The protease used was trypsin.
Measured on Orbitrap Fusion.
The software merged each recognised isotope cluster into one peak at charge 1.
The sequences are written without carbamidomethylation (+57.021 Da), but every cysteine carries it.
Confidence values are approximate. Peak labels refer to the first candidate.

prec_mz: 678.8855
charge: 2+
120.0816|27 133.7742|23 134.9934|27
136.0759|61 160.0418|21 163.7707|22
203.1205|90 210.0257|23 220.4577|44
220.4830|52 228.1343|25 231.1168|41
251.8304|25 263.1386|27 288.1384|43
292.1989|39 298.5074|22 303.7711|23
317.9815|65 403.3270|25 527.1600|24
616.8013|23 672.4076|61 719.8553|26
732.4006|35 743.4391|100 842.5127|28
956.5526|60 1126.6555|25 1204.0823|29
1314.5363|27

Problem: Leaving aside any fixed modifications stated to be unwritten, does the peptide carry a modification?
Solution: The answer is no.

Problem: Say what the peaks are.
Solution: 672.41 = y6, 743.44 = y7, 842.51 = y8, 956.55 = y9, 1126.66 = y11, 231.12 = b2, 288.14 = b3, 203.12 = a2, 228.13 = VAG internal

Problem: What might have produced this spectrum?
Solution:
1. VMGLNVAGVDILR, probability 99%